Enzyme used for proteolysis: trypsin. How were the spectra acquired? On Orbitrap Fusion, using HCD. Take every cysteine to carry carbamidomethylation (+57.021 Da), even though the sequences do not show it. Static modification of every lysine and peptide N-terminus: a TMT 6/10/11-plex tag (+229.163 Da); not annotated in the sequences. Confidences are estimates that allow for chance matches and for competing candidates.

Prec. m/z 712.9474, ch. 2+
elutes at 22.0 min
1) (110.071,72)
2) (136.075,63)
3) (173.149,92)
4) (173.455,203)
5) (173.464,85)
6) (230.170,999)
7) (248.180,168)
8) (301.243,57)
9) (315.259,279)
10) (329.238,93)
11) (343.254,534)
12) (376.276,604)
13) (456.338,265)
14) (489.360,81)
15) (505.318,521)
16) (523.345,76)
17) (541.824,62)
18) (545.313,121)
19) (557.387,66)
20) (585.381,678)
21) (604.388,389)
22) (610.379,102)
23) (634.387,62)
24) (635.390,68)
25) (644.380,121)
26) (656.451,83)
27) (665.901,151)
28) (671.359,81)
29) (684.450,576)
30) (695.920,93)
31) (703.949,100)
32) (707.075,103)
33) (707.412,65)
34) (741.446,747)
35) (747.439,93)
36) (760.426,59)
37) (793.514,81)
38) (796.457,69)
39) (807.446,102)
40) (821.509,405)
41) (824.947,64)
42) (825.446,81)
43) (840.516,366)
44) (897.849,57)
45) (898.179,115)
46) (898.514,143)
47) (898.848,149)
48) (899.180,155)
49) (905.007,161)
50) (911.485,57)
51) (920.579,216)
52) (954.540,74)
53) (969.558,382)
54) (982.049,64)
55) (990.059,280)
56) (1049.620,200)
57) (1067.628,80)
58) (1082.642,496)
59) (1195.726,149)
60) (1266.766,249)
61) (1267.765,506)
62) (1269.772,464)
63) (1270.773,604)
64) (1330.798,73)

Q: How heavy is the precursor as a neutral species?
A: Evaluating 2 × (m/z − 1.00728) gives 1423.880 Da.

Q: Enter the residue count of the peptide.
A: It contains 8 residues.

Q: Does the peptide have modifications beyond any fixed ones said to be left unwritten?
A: Negative.

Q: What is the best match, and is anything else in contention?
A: IIEVHVEK (99%)

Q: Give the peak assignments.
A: immonium H (110.071); intact tag (230.170); a1 (315.259); b1 (343.254); y1 (376.276); b2 (456.338); y2 (505.318); y7++ (541.824); a3 (557.387); b3 (585.381); y3 (604.388); a4 (656.451); b4 (684.450); precursor-H2O++ (703.949); y4 (741.446); a5 (793.514); b5 (821.509); y5 (840.516); b6 (920.579); y6 (969.558); b7 (1049.620); y7 (1082.642)